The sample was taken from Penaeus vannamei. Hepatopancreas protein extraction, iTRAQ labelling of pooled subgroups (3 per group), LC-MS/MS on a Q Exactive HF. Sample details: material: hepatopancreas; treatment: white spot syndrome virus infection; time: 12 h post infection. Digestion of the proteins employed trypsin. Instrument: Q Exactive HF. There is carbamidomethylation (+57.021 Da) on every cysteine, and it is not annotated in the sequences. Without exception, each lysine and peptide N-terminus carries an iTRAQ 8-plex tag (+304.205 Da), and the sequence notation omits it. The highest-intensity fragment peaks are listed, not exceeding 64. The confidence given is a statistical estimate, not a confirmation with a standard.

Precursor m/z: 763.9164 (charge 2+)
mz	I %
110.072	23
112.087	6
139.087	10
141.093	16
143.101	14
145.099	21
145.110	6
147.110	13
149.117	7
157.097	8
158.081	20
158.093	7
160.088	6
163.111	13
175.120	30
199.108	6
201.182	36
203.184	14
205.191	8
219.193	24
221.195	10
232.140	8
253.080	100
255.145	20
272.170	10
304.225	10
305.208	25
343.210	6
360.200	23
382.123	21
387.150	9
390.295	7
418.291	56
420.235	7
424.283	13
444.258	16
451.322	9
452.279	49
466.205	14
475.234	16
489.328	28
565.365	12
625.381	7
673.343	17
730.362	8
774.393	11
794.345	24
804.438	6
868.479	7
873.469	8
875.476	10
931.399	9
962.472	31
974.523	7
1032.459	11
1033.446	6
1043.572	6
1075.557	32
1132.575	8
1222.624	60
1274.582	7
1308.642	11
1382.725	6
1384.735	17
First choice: FIGANFETAPR
Match probability: 0.99
Mods: only the fixed ones | Formula: C63[13C]7H107N18[15N]O19 | Precursor error: -0.9 ppm | Species: Penaeus vannamei | Order not shown by the fragments: G3-E7
Fragment annotation: 112.087: immonium R-NH3 | 158.093: y(1)-NH3 | 175.120: y(1) | 255.145: y(2)-NH3 | 272.170: y(2) | 343.210: y(3) | 424.283: a(1) | 444.258: y(4) | 452.279: b(1) | 565.365: b(2) | 962.472: y(9) | 1075.557: y(10)